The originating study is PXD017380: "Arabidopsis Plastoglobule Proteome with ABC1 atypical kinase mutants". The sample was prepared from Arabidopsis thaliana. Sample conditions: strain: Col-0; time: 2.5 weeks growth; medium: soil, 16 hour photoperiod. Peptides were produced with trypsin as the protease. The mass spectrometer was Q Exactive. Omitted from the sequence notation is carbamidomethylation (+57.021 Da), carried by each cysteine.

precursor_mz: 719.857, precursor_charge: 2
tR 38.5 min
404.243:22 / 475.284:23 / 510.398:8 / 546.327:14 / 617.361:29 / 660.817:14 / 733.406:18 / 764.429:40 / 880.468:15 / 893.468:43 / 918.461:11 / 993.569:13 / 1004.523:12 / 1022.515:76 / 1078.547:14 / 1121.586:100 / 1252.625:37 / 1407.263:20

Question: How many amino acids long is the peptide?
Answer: The peptide is 13 residues long.

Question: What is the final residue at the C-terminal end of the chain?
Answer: K, lysine.

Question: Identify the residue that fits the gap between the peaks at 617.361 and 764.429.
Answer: The spacing of 147.068 matches phenylalanine (F), whose residue mass is 147.068.

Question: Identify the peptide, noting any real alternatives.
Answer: WMVEEFAAAGISK, probability 0.99

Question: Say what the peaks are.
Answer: 404.24 (y4) | 475.28 (y5) | 546.33 (y6) | 617.36 (y7) | 764.43 (y8) | 893.47 (y9) | 1004.52 (y10-H2O) | 1022.52 (y10) | 1121.59 (y11) | 1252.63 (y12)

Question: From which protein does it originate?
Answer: Carboxymethylenebutenolidase homolog (At1g35420, F4HYC8), residues 186 to 198 (not unique: other genes encoding it, 3).

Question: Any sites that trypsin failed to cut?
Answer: Count: 0.

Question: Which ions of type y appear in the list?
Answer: y4, y5, y6, y7, y8, y9, y10, y11 and y12.

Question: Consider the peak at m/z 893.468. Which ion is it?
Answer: The ion at m/z 893.468 is y9, corresponding to the last 9 residues (EFAAAGISK), charge 1+.